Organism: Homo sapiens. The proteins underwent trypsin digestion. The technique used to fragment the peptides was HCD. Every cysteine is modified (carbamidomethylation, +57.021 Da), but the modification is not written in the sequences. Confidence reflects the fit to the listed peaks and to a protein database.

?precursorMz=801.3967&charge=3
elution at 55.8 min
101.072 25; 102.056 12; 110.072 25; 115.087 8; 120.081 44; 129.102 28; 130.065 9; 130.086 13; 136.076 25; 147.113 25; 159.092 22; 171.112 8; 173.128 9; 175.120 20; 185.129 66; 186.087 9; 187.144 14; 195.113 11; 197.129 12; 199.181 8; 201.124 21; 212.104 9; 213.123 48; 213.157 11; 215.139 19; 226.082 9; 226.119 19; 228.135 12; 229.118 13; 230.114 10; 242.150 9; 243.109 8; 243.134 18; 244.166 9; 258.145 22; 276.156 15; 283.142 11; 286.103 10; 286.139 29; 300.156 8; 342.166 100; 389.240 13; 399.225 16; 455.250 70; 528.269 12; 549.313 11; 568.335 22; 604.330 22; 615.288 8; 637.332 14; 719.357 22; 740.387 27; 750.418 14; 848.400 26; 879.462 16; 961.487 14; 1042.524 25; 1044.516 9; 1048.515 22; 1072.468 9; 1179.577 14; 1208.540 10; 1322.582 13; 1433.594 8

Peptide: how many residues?
It has 21 residues.

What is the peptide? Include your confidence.
- [Acetyl]-AVELLGDIVQNCSLEDSQIEK (confidence 99%)

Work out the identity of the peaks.
342.166 → b3
455.250 → b4
185.129 → a2
213.123 → b2
286.139 → int. LGD
129.102 → y1-H2O
740.387 → b7
848.400 → y7
147.113 → y1
101.072 → Q immonium
568.335 → b5
604.330 → y5
258.145 → y2-H2O
719.357 → y6
1048.515 → y9
201.124 → int. SL
215.139 → int. EL-CO
243.134 → int. EL
399.225 → int. LLGD
276.156 → y2
961.487 → y8
389.240 → y3
229.118 → int. VE
1322.582 → y11
130.086 → y1-NH3
228.135 → int. VQ
102.056 → E immonium
195.113 → b2-H2O
1208.540 → y10
242.150 → int. QI
173.128 → int. SL-CO
171.112 → int. LG
243.109 → int. QN

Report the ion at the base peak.
The identity of the m/z 342.166 peak is b3: the first 3 residues (AVE), charge 1+.